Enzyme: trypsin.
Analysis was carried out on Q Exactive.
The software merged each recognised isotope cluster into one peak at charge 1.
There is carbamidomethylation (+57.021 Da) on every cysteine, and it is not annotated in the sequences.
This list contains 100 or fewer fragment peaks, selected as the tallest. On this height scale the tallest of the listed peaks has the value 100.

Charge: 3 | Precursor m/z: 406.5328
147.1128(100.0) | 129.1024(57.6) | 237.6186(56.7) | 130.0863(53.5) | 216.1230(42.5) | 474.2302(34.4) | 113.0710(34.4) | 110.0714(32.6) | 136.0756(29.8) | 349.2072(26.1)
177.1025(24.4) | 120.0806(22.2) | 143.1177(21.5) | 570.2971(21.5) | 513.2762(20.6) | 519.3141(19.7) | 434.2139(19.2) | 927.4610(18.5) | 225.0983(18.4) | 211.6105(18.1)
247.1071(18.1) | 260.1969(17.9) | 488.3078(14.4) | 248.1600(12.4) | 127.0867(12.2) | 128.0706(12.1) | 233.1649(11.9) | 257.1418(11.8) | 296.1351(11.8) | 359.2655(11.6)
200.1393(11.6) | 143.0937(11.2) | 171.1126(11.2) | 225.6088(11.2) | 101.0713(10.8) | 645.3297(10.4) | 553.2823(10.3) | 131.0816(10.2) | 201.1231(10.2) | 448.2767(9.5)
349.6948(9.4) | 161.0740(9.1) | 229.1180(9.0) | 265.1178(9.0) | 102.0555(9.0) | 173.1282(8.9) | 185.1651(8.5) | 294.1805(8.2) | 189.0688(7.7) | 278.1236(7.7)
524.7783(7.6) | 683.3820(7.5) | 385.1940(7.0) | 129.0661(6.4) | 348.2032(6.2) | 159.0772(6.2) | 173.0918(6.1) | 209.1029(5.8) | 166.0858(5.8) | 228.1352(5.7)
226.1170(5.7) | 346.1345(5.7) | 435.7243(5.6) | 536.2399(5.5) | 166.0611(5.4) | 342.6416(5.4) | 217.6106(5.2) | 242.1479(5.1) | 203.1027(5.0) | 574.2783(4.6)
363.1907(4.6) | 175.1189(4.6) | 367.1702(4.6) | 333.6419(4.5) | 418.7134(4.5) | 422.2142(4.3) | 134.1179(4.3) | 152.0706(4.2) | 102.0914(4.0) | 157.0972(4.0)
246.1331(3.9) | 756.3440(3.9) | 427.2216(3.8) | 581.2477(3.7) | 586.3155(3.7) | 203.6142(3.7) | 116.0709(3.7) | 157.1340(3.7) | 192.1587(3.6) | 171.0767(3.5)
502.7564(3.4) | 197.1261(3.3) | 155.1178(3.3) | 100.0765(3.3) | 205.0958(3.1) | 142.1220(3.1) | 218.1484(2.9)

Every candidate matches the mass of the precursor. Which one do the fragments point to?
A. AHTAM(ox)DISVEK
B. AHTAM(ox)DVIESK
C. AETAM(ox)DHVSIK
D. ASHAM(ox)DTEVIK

The answer is D, ASHAM(ox)DTEVIK.

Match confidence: 0.99
Fragment ions: y1 147.1128; y2 260.1969; y3 359.2655; y4 488.3078; b2 159.0772; b3 296.1351; b4 367.1702; b10(2+) 536.2399; y1-18 129.1024; y1-17 130.0863; b3-18 278.1236; a2 131.0816; E immonium 102.0555; H immonium 110.0714